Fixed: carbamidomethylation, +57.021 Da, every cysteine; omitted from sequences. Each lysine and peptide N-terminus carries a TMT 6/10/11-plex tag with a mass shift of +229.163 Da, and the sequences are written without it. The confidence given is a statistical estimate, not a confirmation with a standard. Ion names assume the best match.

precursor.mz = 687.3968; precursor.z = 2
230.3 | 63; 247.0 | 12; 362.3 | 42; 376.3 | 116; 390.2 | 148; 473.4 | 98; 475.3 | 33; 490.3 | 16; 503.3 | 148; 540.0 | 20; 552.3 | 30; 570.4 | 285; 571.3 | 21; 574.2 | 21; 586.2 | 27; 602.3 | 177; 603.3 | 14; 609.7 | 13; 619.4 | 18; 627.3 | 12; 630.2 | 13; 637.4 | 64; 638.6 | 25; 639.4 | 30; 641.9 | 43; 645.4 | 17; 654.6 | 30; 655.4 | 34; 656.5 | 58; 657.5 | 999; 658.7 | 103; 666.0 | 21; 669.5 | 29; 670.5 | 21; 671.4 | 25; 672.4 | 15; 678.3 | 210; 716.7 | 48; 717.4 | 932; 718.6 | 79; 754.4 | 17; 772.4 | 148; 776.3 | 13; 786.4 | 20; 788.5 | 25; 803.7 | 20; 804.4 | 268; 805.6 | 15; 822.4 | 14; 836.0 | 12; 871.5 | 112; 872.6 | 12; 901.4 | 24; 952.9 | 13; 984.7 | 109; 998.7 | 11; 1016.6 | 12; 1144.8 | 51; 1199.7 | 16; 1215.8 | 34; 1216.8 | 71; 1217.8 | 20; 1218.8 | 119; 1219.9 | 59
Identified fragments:
376.3 y1
473.4 y2
570.4 y3
657.5 y4
772.4 y5
871.5 y6
984.7 y7
390.2 b1
503.3 b2
602.3 b3
717.4 b4
804.4 b5
901.4 b6
552.3 y3-H2O
639.4 y4-H2O
362.3 a1
475.3 a2
678.3 precursor-H2O++
571.3 y3 iso1
603.3 b3 iso1
805.6 b5 iso1
872.6 y6 iso1
Potential peptides:
1. CLVDSPPK, probability 99%
Formula: C55[13C]8H106N12[15N]2O17S
Precursor mass error: +0.0 ppm
Cleavages seen: 7 of 7
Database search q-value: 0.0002
Source protein: Dynein heavy chain 8 (PAPYR_5947, A0ABQ8ULL9)
Protein's organism: Paratrimastix pyriformis

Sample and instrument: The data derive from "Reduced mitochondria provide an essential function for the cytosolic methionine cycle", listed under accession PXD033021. This sample is of Paratrimastix pyriformis origin. Sample details: material: cells; tmt channels: differential centrifugation subcellular fractions (LOPIT). Proteins were cut into peptides with trypsin. The measurements used Orbitrap Fusion as the mass spectrometer and CID for fragmentation. Fragments were measured at unit resolution, so match them within 0.5 m/z.